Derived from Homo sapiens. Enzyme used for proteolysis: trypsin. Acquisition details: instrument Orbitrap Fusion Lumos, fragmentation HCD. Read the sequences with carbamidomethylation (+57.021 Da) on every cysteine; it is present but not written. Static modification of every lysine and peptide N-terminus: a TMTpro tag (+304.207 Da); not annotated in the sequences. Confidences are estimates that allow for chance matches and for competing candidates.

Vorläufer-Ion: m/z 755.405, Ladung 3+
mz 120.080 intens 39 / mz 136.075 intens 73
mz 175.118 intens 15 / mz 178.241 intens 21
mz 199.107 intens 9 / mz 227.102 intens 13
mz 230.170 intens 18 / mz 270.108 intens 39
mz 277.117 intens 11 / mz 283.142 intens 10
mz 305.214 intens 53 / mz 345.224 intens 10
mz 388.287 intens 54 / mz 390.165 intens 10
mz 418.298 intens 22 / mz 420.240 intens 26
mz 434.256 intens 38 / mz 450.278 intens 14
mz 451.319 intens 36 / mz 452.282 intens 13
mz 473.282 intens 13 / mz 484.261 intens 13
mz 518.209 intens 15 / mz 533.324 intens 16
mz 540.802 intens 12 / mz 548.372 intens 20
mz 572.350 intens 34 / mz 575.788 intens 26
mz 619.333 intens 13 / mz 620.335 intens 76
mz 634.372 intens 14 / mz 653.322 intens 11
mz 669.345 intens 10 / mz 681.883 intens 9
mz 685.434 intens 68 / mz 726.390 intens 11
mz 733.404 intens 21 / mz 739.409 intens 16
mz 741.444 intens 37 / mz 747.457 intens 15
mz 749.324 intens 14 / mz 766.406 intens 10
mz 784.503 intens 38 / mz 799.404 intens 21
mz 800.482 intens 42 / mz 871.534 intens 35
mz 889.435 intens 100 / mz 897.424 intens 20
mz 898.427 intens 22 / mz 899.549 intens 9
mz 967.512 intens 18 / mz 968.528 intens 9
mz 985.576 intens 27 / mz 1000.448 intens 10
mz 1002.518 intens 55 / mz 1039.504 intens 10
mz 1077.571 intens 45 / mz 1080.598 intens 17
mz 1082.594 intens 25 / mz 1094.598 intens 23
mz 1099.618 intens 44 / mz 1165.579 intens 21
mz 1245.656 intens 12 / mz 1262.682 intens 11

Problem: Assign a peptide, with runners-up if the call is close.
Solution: EWPGDLYNNSVIVQAVR, confident, 99%

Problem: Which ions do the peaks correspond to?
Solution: b5 = 889.435, b2 = 620.335, imm. Y = 136.075, y6 = 685.434, b6 = 1002.518, intact tag = 305.214, y10 = 1099.618, int. PGD = 270.108, y7 = 784.503, b1 = 434.256, y8 = 871.534, y5 = 572.350, y9 = 985.576, y10-NH3 = 1082.594, b7 = 1165.579, y1 = 175.118, y4 = 473.282, y11-NH3 = 1245.656, y11 = 1262.682, y3 = 345.224

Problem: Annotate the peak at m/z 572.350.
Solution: m/z 572.350 is assigned as y5, that is, the last 5 residues (VQAVR), charge 1+.

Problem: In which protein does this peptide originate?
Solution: Vacuolar protein sorting-associated protein 41 homolog (VPS41, P49754), residues 482 to 498.

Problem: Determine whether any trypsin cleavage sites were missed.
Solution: None were missed.

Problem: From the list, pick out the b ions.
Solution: b1, b2, b5, b6 and b7.